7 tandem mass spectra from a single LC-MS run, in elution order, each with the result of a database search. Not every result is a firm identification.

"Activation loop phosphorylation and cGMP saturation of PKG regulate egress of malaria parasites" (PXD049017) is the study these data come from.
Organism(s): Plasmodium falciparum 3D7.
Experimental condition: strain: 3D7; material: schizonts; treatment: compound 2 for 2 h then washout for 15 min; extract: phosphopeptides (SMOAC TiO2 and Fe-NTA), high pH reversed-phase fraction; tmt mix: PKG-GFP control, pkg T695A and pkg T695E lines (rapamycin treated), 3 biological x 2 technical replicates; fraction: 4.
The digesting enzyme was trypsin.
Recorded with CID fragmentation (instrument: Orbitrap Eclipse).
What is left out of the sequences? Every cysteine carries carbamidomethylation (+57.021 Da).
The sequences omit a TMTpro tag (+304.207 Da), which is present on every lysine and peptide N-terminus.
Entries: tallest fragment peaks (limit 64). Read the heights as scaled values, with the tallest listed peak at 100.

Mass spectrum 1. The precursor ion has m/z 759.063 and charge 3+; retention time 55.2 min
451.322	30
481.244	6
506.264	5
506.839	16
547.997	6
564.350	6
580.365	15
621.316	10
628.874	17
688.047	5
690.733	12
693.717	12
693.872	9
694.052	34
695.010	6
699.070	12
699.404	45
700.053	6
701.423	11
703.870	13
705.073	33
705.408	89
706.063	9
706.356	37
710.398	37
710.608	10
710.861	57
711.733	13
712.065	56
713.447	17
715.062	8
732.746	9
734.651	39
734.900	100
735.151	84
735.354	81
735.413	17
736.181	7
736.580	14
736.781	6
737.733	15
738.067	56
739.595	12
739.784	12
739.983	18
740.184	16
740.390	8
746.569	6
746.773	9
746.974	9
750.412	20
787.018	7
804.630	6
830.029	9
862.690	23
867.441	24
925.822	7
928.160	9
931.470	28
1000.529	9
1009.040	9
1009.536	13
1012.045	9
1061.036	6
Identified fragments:
  451.322 y1+
  506.839 y3++
  564.350 y4++
  628.874 y5++
  737.733 precursor-CH4SO+++
Peptide call: IM[Oxidation]AT[Phospho]SDEDEKK [low, 45%] / IM[Oxidation]ATS[Phospho]DEDEKK [low, 45%]
Measured neutral mass: 2274.167 Da

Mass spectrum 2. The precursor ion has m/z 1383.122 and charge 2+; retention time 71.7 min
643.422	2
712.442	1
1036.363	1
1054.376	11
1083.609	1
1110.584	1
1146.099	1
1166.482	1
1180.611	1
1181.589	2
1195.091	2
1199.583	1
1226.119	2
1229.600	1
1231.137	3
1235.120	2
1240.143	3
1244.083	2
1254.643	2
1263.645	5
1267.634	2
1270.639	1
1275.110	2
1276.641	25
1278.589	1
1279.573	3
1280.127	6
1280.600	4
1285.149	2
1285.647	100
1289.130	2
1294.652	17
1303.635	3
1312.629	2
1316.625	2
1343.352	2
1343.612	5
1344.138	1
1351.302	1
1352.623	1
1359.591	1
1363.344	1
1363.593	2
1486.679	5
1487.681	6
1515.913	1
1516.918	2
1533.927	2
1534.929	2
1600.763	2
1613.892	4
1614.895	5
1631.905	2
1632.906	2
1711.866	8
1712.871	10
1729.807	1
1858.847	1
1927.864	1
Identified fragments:
  1054.376 y10+
  1486.679 y11+
  1166.482 b6+
  1279.573 b7+
  1711.866 b8+
  1036.363 y10-H2O+
  643.422 b3-H3PO4+
  1181.589 b7-H3PO4+
  1613.892 b8-H3PO4+
  1487.681 y11+ isotope
  1614.895 b8-H3PO4+ isotope
  1712.871 b8+ isotope
Peptide call: RLS[Phospho]S[Phospho]EEIKPAGCCSAACT [low, 60%]
Measured neutral mass: 2764.229 Da

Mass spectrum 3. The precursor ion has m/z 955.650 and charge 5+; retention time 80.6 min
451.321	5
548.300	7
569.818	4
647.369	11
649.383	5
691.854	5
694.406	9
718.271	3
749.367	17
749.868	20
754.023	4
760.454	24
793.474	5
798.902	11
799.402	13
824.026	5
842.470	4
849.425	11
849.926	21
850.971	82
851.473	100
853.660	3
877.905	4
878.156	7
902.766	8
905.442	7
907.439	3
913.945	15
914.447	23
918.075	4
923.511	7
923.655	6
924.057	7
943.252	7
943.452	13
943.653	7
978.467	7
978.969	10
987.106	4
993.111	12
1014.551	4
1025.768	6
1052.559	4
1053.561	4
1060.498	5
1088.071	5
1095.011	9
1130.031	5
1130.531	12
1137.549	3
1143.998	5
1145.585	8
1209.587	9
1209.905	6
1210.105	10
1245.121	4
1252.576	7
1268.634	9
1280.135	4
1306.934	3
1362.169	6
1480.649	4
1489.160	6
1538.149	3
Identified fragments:
  451.321 y1+
  694.406 y3+
  793.474 y4+
  569.818 y7++
  691.854 y9++
  749.367 y10++
  798.902 y11++
  849.425 y12++
  913.945 y13++
  978.467 y14++
  548.300 b2+
  647.369 b3+
  760.454 b4+
  923.511 b5+
  1052.559 b6+
  1268.634 b8+
  850.971 b9++
  1245.121 b16++
  1130.031 y17-H3PO4++
  649.383 int(TDK)
  718.271 int(PQTM[Oxidation]DE)
  749.868 y10++ isotope
  799.402 y11++ isotope
  849.926 y12++ isotope
  851.473 b9++ isotope
  914.447 y13++ isotope
  978.969 y14++ isotope
  1053.561 b6+ isotope
  1130.531 y17-H3PO4++ isotope
Peptide call: QDVLYETDKPQTM[Oxidation]DEAS[Phospho]YEETVDEDAHHVNEK [medium, 80%] / QDVLYETDKPQTM[Oxidation]DEASY[Phospho]EETVDEDAHHVNEK [very low, 15%]
Measured neutral mass: 4773.214 Da

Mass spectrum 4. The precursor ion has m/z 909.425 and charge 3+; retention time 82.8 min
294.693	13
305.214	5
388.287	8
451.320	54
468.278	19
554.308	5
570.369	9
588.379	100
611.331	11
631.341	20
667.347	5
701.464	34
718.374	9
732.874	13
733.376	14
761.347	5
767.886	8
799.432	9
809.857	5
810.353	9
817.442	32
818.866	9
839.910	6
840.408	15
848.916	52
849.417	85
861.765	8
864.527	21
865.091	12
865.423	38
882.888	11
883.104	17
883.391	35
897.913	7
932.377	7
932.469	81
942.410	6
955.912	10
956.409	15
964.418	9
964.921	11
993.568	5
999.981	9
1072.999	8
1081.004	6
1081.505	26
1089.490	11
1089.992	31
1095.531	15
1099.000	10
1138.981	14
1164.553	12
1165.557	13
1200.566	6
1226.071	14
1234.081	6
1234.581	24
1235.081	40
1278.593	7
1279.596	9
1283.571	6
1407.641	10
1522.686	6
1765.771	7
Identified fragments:
  451.320 y1+
  588.379 y2+
  294.693 y2++
  701.464 y3+
  864.527 y4+
  993.568 y5+
  554.308 y6++
  611.331 y7++
  732.874 y9++
  897.913 y11++
  468.278 b1+
  631.341 b2+
  718.374 b3+
  817.442 b4+
  932.469 b5+
  1095.531 b6+
  570.369 y2-H2O+
  848.916 y11-H3PO4++
  1081.004 y15-H3PO4++
  799.432 b4-H2O+
  1164.553 b7-H3PO4+
  1278.593 b8-H3PO4+
  1407.641 b9-H3PO4+
  1089.490 b15-H3PO4++
  305.214 tag ion
  733.376 y9++ isotope
  849.417 y11-H3PO4++ isotope
  1165.557 b7-H3PO4+ isotope
  1279.596 b8-H3PO4+ isotope
Peptide call: YYSVDYS[Phospho]NENNEYIHK [high, 99%]
Modifications: phosphorylation on S7; Measured neutral mass: 2725.253 Da

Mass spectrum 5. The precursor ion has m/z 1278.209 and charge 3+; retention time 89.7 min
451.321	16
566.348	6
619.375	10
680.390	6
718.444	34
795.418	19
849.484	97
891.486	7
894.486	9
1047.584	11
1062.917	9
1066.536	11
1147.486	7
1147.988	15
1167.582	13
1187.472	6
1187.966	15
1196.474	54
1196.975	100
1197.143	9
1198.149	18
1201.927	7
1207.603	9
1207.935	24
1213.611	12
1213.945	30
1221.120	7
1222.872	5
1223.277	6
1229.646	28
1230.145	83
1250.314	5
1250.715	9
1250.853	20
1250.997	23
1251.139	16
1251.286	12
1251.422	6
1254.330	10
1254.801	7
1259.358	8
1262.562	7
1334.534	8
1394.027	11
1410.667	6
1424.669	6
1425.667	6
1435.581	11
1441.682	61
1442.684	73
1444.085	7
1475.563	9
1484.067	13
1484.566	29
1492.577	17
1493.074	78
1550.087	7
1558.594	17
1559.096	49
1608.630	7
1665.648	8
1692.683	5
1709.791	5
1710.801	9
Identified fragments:
  451.321 y1+
  566.348 y2+
  680.390 y3+
  795.418 y4+
  894.486 y5+
  1066.536 y7+
  1167.582 y8+
  1410.667 y10+
  1196.474 y19++
  1492.577 y24++
  619.375 b3+
  718.444 b4+
  849.484 b5+
  1047.584 b7+
  1441.682 b10+
  1709.791 b13+
  1147.486 y19-H3PO4++
  1187.472 y19-H2O++
  1187.966 y19-NH3++
  1484.067 y24-NH3++
  1424.669 b10-NH3+
  1147.988 y19-H3PO4++ isotope
  1196.975 y19++ isotope
  1425.667 b10-NH3+ isotope
  1442.684 b10+ isotope
  1484.566 y24-NH3++ isotope
  1710.801 b13+ isotope
Peptide call: SLNVMPTCSM[Oxidation]PGNDS[Phospho]DSNDNETGDVDNDK [low, 50%] / SLNVMPTCSM[Oxidation]PGNDSDS[Phospho]NDNETGDVDNDK [low, 45%]
Measured neutral mass: 3831.605 Da

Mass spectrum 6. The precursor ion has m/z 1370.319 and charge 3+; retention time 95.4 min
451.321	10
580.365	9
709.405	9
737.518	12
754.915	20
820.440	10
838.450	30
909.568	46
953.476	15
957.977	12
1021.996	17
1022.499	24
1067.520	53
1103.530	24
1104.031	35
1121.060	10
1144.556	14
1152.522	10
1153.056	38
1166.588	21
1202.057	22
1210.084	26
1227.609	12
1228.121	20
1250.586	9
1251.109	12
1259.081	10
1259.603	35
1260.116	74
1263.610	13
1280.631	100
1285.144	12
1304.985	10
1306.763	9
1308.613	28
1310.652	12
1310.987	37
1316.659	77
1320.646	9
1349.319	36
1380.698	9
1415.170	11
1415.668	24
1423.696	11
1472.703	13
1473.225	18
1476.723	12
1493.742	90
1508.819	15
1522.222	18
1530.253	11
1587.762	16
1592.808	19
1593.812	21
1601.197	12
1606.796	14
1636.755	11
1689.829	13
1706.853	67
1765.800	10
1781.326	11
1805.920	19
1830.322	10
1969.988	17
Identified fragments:
  451.321 y1+
  580.365 y2+
  709.405 y3+
  838.450 y4+
  953.476 y5+
  1067.520 y6+
  1166.588 y7+
  1280.631 y8+
  1493.742 y10+
  1592.808 y11+
  1706.853 y12+
  1805.920 y13+
  737.518 b1+
  909.568 b3+
  1606.796 b9+
  1152.522 b14++
  1202.057 b15++
  1259.081 b16++
  1308.613 b17++
  1415.170 b19++
  820.440 y4-H2O+
  1263.610 y8-NH3+
  1476.723 y10-NH3+
  1689.829 y12-NH3+
  1306.763 b7-H3PO4+
  1508.819 b9-H3PO4+
  754.915 b9-H3PO4++
  1021.996 b13-H3PO4++
  1103.530 b14-H3PO4++
  1153.056 b15-H3PO4++
  1210.084 b16-H3PO4++
  1022.499 b13-H3PO4++ isotope
  1104.031 b14-H3PO4++ isotope
  1415.668 b19++ isotope
  1593.812 y11+ isotope
Peptide call: KGDNTS[Phospho]LSDM[Oxidation]EEEYVNVNVNVNDEEEK [low, 45%] / KGDNTSLS[Phospho]DM[Oxidation]EEEYVNVNVNVNDEEEK [very low, 30%] / KGDNT[Phospho]SLSDM[Oxidation]EEEYVNVNVNVNDEEEK [very low, 25%]
Measured neutral mass: 4107.935 Da

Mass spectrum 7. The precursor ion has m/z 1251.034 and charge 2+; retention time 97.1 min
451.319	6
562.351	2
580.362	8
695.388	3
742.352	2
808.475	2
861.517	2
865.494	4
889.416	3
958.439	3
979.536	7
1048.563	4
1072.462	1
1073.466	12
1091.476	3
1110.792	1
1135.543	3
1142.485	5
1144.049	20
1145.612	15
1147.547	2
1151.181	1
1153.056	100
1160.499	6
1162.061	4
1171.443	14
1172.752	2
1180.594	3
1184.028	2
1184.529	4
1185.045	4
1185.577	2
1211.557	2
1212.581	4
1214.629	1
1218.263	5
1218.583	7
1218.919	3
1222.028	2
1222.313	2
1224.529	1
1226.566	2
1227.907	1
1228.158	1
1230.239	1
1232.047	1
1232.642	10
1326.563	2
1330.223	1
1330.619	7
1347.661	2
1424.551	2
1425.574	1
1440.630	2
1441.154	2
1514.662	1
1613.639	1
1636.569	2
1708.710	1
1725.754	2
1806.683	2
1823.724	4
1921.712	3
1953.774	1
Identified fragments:
  451.319 y1+
  580.362 y2+
  695.388 y3+
  808.475 y4+
  865.494 y5+
  979.536 y6+
  1330.619 y9+
  742.352 b3+
  889.416 b4+
  1171.443 b6+
  1636.569 b10+
  1806.683 b12+
  1921.712 b13+
  562.351 y2-H2O+
  1048.563 y7-H3PO4+
  1145.612 y8-H3PO4+
  1226.566 y8-NH3+
  1232.642 y9-H3PO4+
  1347.661 y10-H3PO4+
  1514.662 y11-H3PO4+
  958.439 b5-H3PO4+
  1073.466 b6-H3PO4+
  1160.499 b7-H3PO4+
  1424.551 b9-H3PO4+
  1708.710 b12-H3PO4+
  1823.724 b13-H3PO4+
Peptide call: NYCFS[Phospho]DSPS[Phospho]NGIDEK [high, 99%]
Modifications: phosphorylation on S5 and phosphorylation on S9; Measured neutral mass: 2500.053 Da